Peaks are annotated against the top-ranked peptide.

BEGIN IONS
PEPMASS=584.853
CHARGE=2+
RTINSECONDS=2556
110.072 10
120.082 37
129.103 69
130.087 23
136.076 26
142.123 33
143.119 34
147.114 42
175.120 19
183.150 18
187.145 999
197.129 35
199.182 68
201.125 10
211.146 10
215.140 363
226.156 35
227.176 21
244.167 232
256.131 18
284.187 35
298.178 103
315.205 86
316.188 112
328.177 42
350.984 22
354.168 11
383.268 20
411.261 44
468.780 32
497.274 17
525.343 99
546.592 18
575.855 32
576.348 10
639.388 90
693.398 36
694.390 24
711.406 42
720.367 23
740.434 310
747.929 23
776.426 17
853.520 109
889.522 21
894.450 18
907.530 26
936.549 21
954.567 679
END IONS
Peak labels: 129.103 (y1-H2O); 130.087 (y1-NH3); 147.114 (y1); 183.150 (int(PL-CO)); 187.145 (a2); 197.129 (b2-H2O); 211.146 (int(PL)); 215.140 (b2); 226.156 (y2-H2O); 244.167 (y2); 298.178 (b3-H2O); 315.205 (y3); 316.188 (b3); 411.261 (b4-H2O); 468.780 (y9-H2O(2+)); 525.343 (y5); 639.388 (y6); 740.434 (y7); 853.520 (y8); 907.530 (b9-H2O); 936.549 (y9-H2O); 954.567 (y9)
Proposed sequence: TITLTNPLAPK
Est. probability: 99%
Molecular formula: C53H93N13O16 | Matched intensity: 84% | Cleavages seen: 8 of 10 | Source protein: Protein Aster-B (GRAMD1B, Q3KR37) | Observed mass: 1167.691 Da

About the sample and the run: Sample from Homo sapiens. Fragmented using HCD.